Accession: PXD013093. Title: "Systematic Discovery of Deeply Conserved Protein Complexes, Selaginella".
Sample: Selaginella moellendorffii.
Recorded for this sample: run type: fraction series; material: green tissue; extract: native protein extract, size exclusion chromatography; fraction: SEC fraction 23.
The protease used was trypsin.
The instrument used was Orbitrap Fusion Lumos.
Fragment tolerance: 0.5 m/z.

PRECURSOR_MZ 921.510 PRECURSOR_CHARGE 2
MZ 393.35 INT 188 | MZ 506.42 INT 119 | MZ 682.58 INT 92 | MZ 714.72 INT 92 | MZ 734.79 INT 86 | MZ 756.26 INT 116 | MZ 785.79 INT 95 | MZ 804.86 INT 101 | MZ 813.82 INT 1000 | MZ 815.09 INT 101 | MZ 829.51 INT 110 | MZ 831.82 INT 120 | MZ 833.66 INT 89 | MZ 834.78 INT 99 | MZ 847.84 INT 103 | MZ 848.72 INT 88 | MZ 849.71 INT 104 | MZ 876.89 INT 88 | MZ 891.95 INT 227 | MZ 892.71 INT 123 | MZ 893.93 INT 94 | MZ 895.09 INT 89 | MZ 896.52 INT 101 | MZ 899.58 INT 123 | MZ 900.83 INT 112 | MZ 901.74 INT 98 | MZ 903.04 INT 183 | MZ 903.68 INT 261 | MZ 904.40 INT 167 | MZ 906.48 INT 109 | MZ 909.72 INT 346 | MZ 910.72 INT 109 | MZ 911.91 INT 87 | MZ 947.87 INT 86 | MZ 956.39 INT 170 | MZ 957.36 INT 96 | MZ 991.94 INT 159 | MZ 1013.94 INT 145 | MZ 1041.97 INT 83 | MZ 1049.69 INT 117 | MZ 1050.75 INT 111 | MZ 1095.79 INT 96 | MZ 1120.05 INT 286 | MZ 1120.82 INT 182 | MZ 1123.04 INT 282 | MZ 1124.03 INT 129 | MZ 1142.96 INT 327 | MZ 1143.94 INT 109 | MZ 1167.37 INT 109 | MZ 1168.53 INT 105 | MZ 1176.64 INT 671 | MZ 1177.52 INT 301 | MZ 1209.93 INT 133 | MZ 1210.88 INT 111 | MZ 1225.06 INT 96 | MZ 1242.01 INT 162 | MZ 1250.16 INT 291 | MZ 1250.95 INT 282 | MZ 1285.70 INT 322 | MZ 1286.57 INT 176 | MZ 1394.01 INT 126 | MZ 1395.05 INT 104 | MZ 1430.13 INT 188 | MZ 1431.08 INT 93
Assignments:
714.72  y6
785.79  y7
1013.94  y9
1142.96  y10
1430.13  y13
813.82  y15++
829.51  b8
682.58  b7-H2O
1242.01  y11 or b12
1143.94  y10 13C
1431.08  y13 13C
Top candidate: SEPVSTVEVEALLDLIK
Confidence in the match: 90%
Runners-up: -
Mods: none
Formula: C82H140N18O29
Calculated mass: 1841.0034 Da
Matched intensity: 23%
Measured neutral mass: 1841.005 Da
Order not shown by the fragments: S1-E2, P3-V4, S5-V7, V9-E10, L12-K17